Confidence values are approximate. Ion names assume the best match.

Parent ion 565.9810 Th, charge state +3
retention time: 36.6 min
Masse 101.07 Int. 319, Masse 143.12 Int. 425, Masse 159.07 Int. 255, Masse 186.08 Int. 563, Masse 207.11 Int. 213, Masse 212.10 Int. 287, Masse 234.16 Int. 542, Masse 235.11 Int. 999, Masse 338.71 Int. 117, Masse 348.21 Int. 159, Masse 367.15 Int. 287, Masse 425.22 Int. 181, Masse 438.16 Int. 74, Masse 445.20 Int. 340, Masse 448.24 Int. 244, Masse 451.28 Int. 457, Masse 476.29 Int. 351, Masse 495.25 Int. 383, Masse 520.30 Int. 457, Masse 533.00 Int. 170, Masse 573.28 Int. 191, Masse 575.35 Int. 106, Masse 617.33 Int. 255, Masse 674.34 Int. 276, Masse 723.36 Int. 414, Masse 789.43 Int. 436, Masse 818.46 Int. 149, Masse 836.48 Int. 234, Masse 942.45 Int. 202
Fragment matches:
y9+ 789.43
b2+ 235.11
b6+ 723.36
b7+ 836.48
b7-H2O+ 818.46
a2+ 207.11
int AGG 186.08
Candidates, best first: {"SFLIDFLAGGISAAVSK": "fairly confident"}
Calculated monoisotopic mass: 1694.9243 Da; Error: -1.9 ppm; Matched intensity: 33%; Bonds covered: 4 of 16; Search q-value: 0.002; Source protein: ADP/ATP translocase (551337, A0A7M7TFH8); Location: 6-22; Order not fixed by the main ion series: S1-F2, L3-F6, G9-K17

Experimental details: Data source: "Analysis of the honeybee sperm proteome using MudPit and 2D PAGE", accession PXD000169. Biological source: Apis mellifera. Conditions of this sample: material: sperm; time: adult male, 2-3 weeks after emergence; method: MudPIT, strong cation exchange then C18, Agilent QTOF. Peptides were produced with trypsin as the protease.